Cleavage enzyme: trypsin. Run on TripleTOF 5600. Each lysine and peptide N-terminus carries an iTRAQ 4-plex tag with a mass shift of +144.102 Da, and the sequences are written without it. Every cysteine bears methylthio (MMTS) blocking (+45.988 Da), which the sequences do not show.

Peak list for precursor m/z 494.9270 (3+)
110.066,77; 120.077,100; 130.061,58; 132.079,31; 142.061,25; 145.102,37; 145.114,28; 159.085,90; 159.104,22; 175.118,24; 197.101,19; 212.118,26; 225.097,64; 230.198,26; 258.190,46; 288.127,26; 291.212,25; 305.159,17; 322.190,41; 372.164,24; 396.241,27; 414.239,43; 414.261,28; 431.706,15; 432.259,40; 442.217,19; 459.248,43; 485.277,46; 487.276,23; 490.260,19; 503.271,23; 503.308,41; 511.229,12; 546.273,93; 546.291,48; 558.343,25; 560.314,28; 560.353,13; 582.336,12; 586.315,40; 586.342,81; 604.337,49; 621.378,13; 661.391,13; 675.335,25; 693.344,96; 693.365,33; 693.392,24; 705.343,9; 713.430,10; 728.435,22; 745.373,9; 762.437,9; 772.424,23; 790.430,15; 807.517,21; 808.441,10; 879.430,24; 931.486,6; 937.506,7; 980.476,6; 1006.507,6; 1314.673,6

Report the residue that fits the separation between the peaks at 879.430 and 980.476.
A residue mass of 101.048, that of threonine (T), matches the observed gap of 101.046.

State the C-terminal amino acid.
Arginine, written R.

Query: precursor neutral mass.
1481.759 Da, calculated as (m/z − 1.00728) × 3.

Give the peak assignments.
175.118 y1 +R, 322.190 y2 +F, 459.248 y3 +H, 546.273 y4 +S, 693.344 y5 +F, 879.430 y6 +W, 980.476 y7 +T, 258.190 b1 +L, 432.259 b3 +SS, 604.337 b5 +AT, 790.430 b6 +W, 937.506 b7 +F, 305.159 y2-NH3, 442.217 y3-NH3, 675.335 y5-H2O, 431.706 y6-NH3^2, 414.239 b3-H2O, 485.277 b4-H2O, 586.342 b5-H2O, 772.424 b6-H2O, 1006.507 b8-H2O, 230.198 a1, 225.097 internal SH

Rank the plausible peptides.
LSSATWFSHFR
Posterior probability: 99%
Other candidates: none close

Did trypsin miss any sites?
There are none.